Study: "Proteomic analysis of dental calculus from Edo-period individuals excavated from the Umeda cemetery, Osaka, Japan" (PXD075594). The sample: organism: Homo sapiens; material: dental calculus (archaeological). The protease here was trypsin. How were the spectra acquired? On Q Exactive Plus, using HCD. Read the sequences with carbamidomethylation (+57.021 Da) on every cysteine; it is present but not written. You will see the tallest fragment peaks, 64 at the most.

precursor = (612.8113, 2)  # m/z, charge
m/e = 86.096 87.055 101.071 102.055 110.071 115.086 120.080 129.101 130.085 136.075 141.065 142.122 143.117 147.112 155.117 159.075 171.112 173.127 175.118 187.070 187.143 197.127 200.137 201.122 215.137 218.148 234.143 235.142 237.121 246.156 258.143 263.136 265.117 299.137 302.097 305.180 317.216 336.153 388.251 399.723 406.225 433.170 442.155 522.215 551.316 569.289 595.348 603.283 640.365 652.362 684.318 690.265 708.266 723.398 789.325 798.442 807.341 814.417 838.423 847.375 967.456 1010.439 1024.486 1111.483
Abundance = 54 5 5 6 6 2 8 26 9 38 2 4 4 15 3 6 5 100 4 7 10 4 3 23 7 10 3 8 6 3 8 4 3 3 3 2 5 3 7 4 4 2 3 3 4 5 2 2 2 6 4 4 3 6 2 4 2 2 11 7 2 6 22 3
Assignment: SLGEDATYAVAK
Assignment confidence: very high
Close rivals: none close
PTMs: none
Precursor error: +3.8 ppm
Matched intensity: 73%
Cleavages seen: 11 of 11
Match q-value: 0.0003
Measured neutral mass: 1223.608 Da
Order taken from the database: none
Annotation: Imm-L/I at 86.096; Imm-E at 102.055; y1-H2O at 129.101; y1-NH3 at 130.085; Imm-Y at 136.075; int(LG-CO) at 143.117; y1 at 147.112; int(GE-CO) at 159.075; int(LG) at 171.112; a2 at 173.127; int(GE) at 187.070; y2-H2O at 200.137; b2 at 201.122; y2 at 218.148; int(TY-CO) at 237.121; b3 at 258.143; int(TY) at 265.117; int(GED) at 302.097; y3 at 317.216; int(ATY) at 336.153; y4 at 388.251; y5 at 551.316; y11(2+) at 569.289; y6 at 652.362; y7 at 723.398; y8 at 838.423; y10 at 1024.486